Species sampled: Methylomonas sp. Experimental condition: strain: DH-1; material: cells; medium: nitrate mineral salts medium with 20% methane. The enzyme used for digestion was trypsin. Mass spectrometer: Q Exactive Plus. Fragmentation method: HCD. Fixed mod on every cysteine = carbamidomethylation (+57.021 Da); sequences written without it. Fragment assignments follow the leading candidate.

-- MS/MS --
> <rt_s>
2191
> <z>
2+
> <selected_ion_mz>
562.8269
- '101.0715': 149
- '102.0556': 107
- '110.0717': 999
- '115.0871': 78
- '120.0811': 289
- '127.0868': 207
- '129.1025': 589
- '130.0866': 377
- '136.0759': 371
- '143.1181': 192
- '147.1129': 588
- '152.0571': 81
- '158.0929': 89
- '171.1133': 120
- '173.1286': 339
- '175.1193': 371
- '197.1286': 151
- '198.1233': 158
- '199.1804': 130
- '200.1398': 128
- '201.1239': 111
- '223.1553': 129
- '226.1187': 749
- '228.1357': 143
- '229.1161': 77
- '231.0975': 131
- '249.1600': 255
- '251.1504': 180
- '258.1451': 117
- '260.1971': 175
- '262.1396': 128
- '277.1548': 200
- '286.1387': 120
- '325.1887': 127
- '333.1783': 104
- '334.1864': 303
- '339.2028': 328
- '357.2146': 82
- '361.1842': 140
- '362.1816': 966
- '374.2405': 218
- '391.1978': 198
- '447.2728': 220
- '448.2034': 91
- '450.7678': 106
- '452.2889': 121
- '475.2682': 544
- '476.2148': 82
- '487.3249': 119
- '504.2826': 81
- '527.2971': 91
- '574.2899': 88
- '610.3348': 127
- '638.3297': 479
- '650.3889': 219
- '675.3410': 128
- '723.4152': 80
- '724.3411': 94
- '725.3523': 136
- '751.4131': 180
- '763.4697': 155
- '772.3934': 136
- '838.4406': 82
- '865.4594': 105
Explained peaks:
  101.0715 imm Q
  110.0717 imm H
  129.1025 y1-H2O
  130.0866 y1-NH3
  136.0759 imm Y
  147.1129 y1
  197.1286 a2
  200.1398 internal IN-CO
  223.1553 internal LH-CO
  228.1357 internal IN
  249.1600 internal LY-CO
  251.1504 internal LH
  260.1971 y2
  277.1548 internal LY
  334.1864 a3
  357.2146 y3-NH3
  362.1816 b3
  374.2405 y3
  391.1978 internal YIN
  447.2728 a4
  450.7678 y7²⁺
  475.2682 b4
  487.3249 y4
  504.2826 internal LYIN
  527.2971 internal LHLY
  610.3348 a5
  638.3297 b5
  650.3889 y5
  723.4152 a6
  751.4131 b6
  763.4697 y6
  865.4594 b7
Ranking:
1) (-17.03)-QLHLYINLK | 99%
PTMs: cyclisation to pyroglutamate on the N-terminus
Monoisotopic mass: 1123.6390 Da
Precursor error: +0.2 ppm
Intensity explained: 62%
Backbone bonds with an ion: 7 of 8
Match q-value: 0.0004
Neutral mass: 1123.639 Da